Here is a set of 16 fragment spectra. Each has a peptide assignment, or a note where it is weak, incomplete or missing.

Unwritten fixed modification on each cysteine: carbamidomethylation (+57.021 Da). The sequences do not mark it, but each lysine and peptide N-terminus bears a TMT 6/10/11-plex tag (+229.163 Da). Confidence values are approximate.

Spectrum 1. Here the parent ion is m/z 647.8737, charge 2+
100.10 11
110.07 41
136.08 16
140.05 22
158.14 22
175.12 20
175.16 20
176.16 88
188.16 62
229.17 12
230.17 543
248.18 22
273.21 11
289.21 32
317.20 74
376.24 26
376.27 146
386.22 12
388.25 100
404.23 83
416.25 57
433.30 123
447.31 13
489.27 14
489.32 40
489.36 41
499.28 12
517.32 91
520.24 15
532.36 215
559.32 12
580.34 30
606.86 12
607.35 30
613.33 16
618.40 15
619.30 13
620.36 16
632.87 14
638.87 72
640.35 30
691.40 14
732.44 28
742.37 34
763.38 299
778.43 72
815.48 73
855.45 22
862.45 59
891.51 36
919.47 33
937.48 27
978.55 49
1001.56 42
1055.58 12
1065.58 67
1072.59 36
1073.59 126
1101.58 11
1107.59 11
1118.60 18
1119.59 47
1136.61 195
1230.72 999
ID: SSLMDVGK, probability 85% / another sequence or form, probability 15%
Modifications: only the fixed ones | Precursor neutral mass: 1293.733 Da | Residues whose order the peaks leave open: M4-D5
Fragment matches:
- 230.17: cleaved tag
- 289.21: a1
- 317.20: b1
- 376.24: a2
- 376.27: y1
- 386.22: b2-H2O
- 404.23: b2
- 433.30: y2
- 489.32: a3
- 517.32: b3
- 532.36: y3
- 638.87: p-H2O^2
- 763.38: b5
- 778.43: y5
- 862.45: b6
- 891.51: y6
- 919.47: b7
- 978.55: y7

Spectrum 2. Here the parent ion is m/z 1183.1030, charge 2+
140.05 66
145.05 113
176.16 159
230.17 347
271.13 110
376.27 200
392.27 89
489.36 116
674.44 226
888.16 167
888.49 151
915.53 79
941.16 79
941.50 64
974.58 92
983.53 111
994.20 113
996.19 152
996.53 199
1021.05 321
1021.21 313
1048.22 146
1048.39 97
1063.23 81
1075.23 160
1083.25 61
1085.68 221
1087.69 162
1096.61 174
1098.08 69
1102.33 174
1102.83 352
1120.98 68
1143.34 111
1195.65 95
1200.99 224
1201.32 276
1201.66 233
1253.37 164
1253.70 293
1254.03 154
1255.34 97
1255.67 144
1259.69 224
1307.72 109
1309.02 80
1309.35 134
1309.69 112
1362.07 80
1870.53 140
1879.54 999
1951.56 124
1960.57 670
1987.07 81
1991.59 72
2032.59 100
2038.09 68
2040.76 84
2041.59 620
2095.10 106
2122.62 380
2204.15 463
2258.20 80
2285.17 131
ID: no reliable match
Precursor neutral mass: 2364.191 Da

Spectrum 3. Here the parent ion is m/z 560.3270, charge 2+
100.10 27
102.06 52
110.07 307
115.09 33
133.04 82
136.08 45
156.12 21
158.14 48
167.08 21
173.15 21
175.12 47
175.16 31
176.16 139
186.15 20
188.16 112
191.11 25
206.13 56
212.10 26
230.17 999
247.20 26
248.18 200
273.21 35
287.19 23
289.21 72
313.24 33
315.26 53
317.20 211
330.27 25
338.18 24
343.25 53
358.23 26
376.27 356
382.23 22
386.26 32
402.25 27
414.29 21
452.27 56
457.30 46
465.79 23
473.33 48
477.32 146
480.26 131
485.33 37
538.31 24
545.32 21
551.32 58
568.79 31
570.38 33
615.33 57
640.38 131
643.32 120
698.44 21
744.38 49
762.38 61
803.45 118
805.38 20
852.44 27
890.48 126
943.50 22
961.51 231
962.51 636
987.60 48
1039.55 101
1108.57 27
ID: no confident match
Precursor neutral mass: 1118.639 Da

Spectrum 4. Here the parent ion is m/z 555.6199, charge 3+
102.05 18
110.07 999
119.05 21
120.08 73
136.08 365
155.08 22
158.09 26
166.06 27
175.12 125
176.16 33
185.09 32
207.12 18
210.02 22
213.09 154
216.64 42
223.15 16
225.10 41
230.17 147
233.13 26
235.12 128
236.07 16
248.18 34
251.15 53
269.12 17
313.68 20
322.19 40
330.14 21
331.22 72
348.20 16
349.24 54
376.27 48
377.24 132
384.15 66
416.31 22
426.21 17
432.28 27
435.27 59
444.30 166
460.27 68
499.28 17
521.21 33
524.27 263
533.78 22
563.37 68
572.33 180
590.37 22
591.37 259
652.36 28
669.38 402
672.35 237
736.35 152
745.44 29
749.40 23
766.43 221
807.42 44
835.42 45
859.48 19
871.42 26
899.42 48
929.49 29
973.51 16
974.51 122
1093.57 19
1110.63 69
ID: FM[Oxidation]PDYPPHLFR, probability 99%
Modifications: oxidation on M2 | Precursor neutral mass: 1663.838 Da | Residues whose order the peaks leave open: P3-D4
Fragment matches:
- 110.07: immonium H
- 120.08: immonium F
- 136.08: immonium Y
- 158.09: y1-NH3
- 175.12: y1
- 185.09: internal-PD-CO
- 207.12: internal-PH-CO
- 213.09: internal-PD
- 223.15: internal-HL-CO
- 230.17: cleaved tag
- 235.12: internal-PH
- 251.15: internal-HL
- 322.19: y2
- 348.20: internal-PHL
- 349.24: a1
- 377.24: b1
- 435.27: y3
- 460.27: b2-CH4SO
- 524.27: b2
- 572.33: y4
- 652.36: y5-NH3
- 669.38: y5
- 672.35: b4-CH4SO
- 736.35: b4
- 749.40: y6-NH3
- 766.43: y6
- 835.42: b5-CH4SO
- 871.42: a5
- 899.42: b5
- 929.49: y7

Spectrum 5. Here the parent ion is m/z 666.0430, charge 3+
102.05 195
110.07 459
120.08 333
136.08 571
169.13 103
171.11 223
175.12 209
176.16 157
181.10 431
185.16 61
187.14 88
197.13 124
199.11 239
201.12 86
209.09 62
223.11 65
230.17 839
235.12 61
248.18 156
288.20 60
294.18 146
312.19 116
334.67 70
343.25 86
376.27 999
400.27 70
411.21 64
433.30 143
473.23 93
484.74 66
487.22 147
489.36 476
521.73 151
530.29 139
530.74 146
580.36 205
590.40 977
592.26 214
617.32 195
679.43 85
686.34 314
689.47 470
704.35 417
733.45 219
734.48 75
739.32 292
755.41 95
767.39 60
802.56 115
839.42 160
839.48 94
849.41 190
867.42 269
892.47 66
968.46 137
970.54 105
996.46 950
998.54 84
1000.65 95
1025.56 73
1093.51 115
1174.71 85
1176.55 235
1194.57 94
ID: HYSSYEPTLVTLK, probability 99%
Modifications: only the fixed ones | Precursor neutral mass: 1995.107 Da | Residues whose order the peaks leave open: H1-Y2
Fragment matches:
- 102.05: immonium E
- 110.07: immonium H
- 136.08: immonium Y
- 171.11: internal-PT-CO
- 181.10: internal-PT-H2O
- 199.11: internal-PT
- 201.12: internal-VT
- 230.17: cleaved tag
- 294.18: internal-PTL-H2O
- 312.19: internal-PTL
- 376.27: y1
- 489.36: y2
- 530.29: b2
- 590.40: y3
- 617.32: b3
- 686.34: b4-H2O
- 689.47: y4
- 704.35: b4
- 802.56: y5
- 839.42: a5
- 849.41: b5-H2O
- 867.42: b5
- 968.46: a6
- 996.46: b6
- 1000.65: y7
- 1093.51: b7
- 1176.55: b8-H2O
- 1194.57: b8

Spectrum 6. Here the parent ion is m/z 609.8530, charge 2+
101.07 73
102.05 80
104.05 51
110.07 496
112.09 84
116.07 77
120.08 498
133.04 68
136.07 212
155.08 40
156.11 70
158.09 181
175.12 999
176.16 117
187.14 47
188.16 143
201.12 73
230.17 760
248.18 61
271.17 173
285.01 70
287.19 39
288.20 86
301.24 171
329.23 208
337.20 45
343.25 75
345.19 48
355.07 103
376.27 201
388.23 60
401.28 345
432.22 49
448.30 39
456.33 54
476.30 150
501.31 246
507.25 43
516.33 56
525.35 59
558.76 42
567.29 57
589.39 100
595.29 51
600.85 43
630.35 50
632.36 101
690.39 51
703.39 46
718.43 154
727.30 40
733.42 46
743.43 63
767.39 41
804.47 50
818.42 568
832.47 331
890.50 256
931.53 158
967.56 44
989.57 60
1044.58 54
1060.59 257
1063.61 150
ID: GTLMADILR, probability 90%
Modifications: only the fixed ones | Precursor neutral mass: 1217.691 Da | Residues whose order the peaks leave open: none
Fragment matches:
- 104.05: immonium M
- 112.09: immonium R-NH3
- 158.09: y1-NH3
- 175.12: y1
- 230.17: cleaved tag
- 271.17: y2-NH3
- 287.19: b1
- 288.20: y2
- 388.23: b2
- 401.28: y3
- 501.31: b3
- 600.85: p-H2O^2
- 632.36: b4
- 703.39: b5
- 818.42: b6
- 1044.58: b8

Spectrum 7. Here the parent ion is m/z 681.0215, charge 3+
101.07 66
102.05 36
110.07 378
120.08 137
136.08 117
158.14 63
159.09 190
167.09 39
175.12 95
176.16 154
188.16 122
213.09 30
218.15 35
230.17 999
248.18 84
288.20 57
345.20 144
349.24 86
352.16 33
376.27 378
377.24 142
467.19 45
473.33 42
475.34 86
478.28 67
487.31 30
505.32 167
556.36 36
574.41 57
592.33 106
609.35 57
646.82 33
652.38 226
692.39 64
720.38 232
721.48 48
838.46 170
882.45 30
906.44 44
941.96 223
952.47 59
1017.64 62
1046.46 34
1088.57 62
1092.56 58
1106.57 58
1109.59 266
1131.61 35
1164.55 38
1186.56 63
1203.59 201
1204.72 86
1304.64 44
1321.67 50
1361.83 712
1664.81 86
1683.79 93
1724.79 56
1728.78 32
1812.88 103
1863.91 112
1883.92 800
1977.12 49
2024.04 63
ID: FTNQPDRDWFEK, probability 99%
Modifications: only the fixed ones | Precursor neutral mass: 2040.043 Da | Residues whose order the peaks leave open: P5-D6
Fragment matches:
- 101.07: immonium Q
- 102.05: immonium E
- 120.08: immonium F
- 159.09: immonium W
- 230.17: cleaved tag
- 349.24: a1
- 376.27: y1
- 377.24: b1
- 478.28: b2
- 487.31: y2-H2O
- 505.32: y2
- 592.33: b3
- 652.38: y3
- 692.39: a4
- 720.38: b4
- 838.46: y4
- 1088.57: b7
- 1092.56: y6-NH3
- 1109.59: y6
- 1186.56: b8-NH3
- 1203.59: b8
- 1304.64: y8-NH3
- 1321.67: y8
- 1664.81: y11

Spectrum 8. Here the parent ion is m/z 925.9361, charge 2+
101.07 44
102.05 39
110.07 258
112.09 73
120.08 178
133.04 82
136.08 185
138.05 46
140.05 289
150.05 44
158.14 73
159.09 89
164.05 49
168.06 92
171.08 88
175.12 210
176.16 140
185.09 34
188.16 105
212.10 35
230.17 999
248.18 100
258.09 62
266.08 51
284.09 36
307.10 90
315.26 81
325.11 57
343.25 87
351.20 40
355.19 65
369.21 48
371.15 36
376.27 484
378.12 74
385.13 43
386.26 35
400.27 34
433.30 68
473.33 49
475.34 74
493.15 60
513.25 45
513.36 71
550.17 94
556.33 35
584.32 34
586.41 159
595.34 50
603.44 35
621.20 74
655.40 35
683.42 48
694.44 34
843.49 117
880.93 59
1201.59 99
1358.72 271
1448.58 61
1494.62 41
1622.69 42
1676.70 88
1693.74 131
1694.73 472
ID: no confident match
Precursor neutral mass: 1849.858 Da

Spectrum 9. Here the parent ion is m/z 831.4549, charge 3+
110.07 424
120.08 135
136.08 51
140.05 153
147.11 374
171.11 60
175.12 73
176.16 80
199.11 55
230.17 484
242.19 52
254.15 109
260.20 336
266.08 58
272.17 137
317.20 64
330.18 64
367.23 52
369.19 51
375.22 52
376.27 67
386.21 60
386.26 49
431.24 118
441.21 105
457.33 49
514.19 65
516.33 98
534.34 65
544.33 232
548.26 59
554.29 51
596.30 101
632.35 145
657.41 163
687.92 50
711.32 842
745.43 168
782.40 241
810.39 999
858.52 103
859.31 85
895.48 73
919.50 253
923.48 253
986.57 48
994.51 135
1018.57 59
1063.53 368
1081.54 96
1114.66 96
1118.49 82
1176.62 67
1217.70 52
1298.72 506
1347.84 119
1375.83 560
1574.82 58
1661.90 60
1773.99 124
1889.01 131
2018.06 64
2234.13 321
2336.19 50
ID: HNDDVIASIPTNQLLVFNPR, probability 99%
Modifications: only the fixed ones | Precursor neutral mass: 2491.343 Da | Residues whose order the peaks leave open: N2-D3, P10-N12, V16-F17
Fragment matches:
- 110.07: immonium H
- 120.08: immonium F
- 171.11: internal-PT-CO
- 175.12: y1
- 199.11: internal-PT
- 230.17: cleaved tag
- 272.17: y2
- 367.23: b1
- 369.19: y3-NH3
- 386.21: y3
- 441.21: internal-PTNQ
- 554.29: internal-PTNQL
- 596.30: b3
- 632.35: y5
- 711.32: b4
- 745.43: y6
- 782.40: a5
- 810.39: b5
- 858.52: y7
- 895.48: a6
- 923.48: b6
- 986.57: y8
- 994.51: b7
- 1063.53: b8-H2O
- 1081.54: b8
- 1176.62: b9-H2O
- 1298.72: y11

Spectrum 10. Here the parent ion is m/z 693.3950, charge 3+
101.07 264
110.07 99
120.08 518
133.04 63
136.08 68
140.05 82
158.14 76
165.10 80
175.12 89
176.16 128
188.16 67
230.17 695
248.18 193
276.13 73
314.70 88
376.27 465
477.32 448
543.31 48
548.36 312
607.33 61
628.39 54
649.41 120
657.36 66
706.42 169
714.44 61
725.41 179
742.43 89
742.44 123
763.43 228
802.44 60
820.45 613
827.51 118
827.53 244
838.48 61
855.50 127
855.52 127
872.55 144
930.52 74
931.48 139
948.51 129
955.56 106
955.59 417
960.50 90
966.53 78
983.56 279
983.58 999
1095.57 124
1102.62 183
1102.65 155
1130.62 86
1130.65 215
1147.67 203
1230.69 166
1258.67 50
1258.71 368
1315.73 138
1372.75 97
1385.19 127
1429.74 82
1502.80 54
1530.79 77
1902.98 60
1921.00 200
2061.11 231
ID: RLENLQFQGGGTATK, probability 99%
Modifications: only the fixed ones | Precursor neutral mass: 2077.163 Da | Residues whose order the peaks leave open: R1-E3
Fragment matches:
- 101.07: immonium Q
- 120.08: immonium F
- 230.17: cleaved tag
- 314.70: b3^2
- 376.27: y1
- 477.32: y2
- 548.36: y3
- 649.41: y4
- 714.44: a4
- 725.41: b4-NH3
- 742.44: b4
- 827.53: a5
- 855.52: b5
- 930.52: y8-H2O
- 955.59: a6
- 983.58: b6
- 1102.65: a7
- 1130.65: b7
- 1258.71: b8
- 1315.73: b9
- 1372.75: b10

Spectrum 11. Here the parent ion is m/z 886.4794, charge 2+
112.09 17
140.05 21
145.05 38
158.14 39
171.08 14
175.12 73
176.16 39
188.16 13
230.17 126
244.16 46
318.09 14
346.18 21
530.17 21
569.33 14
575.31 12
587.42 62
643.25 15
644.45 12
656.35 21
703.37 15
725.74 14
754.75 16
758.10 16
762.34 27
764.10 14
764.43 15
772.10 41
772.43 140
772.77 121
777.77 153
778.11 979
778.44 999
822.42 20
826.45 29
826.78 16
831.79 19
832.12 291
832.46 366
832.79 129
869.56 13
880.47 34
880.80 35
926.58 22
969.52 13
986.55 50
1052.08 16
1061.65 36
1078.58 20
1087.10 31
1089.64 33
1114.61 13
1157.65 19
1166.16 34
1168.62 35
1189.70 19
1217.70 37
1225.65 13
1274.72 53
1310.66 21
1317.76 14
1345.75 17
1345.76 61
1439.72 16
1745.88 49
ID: not identified
Precursor neutral mass: 1770.944 Da

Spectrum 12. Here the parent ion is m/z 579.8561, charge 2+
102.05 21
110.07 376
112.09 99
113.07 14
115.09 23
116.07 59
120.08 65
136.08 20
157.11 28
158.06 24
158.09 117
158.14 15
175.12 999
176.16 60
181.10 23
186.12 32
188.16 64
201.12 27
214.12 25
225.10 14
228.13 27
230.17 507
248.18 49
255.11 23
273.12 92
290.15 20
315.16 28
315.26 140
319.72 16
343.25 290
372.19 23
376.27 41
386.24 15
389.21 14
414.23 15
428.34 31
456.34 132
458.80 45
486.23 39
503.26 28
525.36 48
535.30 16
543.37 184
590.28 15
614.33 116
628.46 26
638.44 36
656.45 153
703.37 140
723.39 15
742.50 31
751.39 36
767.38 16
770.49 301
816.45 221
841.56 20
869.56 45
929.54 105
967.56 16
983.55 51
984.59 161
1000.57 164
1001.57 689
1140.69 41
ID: LISLNVDR, probability 95%
Modifications: only the fixed ones | Precursor neutral mass: 1157.698 Da | Residues whose order the peaks leave open: none
Fragment matches:
- 112.09: immonium R-NH3
- 157.11: y1-H2O
- 158.09: y1-NH3
- 175.12: y1
- 186.12: internal-NV-CO
- 201.12: internal-IS
- 214.12: internal-NV
- 228.13: internal-LN
- 230.17: cleaved tag
- 273.12: y2-NH3
- 290.15: y2
- 315.16: internal-SLN
- 315.26: a1
- 343.25: b1
- 372.19: y3-NH3
- 389.21: y3
- 414.23: internal-SLNV
- 428.34: a2
- 456.34: b2
- 486.23: y4-NH3
- 503.26: y4
- 525.36: b3-H2O
- 543.37: b3
- 628.46: a4
- 638.44: b4-H2O
- 656.45: b4
- 703.37: y6
- 742.50: a5
- 770.49: b5
- 816.45: y7
- 841.56: a6
- 869.56: b6
- 967.56: b7-NH3
- 984.59: b7

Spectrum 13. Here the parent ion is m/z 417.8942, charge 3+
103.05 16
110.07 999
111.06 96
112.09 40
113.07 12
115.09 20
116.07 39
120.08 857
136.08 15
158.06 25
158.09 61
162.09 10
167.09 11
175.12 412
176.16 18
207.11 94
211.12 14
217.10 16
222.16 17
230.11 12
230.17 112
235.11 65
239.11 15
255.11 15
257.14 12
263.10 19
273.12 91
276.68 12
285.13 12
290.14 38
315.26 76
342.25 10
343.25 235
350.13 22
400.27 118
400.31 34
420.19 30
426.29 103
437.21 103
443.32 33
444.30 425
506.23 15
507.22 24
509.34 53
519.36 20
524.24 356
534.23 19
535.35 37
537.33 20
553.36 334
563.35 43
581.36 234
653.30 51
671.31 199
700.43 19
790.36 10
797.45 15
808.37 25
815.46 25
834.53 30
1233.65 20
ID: LTNEQFDR, probability 50% / another sequence or form, probability 50%
Precursor neutral mass: 1250.661 Da
Fragment matches:
- 112.09: immonium R-NH3
- 120.08: immonium F
- 158.09: y1-NH3
- 175.12: y1
- 230.17: cleaved tag
- 235.11: internal-FD-CO
- 263.10: internal-FD
- 273.12: y2-NH3
- 290.14: y2
- 315.26: a1
- 343.25: b1
- 420.19: y3-NH3
- 426.29: b2-H2O
- 437.21: y3
- 444.30: b2

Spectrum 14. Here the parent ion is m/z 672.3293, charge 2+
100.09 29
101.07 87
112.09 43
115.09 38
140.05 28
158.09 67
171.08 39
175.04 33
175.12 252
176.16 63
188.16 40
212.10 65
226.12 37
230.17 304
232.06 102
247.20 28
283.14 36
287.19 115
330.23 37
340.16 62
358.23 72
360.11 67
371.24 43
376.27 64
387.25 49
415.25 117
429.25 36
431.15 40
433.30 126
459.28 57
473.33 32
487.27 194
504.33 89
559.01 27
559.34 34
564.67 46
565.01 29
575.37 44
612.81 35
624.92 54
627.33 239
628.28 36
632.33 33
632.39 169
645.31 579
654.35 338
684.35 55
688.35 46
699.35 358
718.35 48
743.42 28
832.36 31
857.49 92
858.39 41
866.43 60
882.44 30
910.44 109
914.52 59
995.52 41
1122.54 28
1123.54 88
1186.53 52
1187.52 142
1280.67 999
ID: GAEPDPNQMR, probability 65% / another sequence or form, probability 35%
Precursor neutral mass: 1342.644 Da
Fragment matches:
- 101.07: immonium Q
- 112.09: immonium R-NH3
- 158.09: y1-NH3
- 175.12: y1
- 230.17: cleaved tag
- 287.19: b1
- 330.23: a2
- 340.16: internal-PNQ
- 358.23: b2
- 459.28: a3
- 487.27: b3
- 628.28: y5-NH3
- 645.31: y5
- 699.35: b5
- 910.44: b7

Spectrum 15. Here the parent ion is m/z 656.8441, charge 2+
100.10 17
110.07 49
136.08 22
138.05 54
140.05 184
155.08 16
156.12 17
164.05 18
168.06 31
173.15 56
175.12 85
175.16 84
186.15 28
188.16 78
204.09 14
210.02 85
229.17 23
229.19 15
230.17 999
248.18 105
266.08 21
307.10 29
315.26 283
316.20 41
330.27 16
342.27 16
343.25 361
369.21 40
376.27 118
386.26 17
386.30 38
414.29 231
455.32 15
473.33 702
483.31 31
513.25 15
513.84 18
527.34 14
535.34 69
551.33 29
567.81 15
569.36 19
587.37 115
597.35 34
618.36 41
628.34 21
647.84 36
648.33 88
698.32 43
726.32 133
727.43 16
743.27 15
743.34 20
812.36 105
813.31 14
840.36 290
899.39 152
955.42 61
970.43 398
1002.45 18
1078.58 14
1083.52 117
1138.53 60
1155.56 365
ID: unidentified
Precursor neutral mass: 1311.674 Da

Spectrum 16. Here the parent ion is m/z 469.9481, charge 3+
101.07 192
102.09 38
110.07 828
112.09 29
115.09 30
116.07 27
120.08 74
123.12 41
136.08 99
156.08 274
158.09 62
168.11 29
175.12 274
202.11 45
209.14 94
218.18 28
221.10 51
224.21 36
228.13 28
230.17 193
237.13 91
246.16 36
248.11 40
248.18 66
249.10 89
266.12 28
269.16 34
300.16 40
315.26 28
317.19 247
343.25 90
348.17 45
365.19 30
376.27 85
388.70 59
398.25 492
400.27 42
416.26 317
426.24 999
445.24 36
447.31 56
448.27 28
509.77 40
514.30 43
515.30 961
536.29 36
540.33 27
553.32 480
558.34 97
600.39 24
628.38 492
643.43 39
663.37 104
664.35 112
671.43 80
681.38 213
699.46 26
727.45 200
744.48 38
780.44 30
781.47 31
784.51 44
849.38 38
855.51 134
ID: none found
Precursor neutral mass: 1406.822 Da

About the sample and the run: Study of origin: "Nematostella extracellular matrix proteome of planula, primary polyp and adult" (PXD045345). Organism: Nematostella vectensis. The proteins had been digested by trypsin. Spectra from Q Exactive.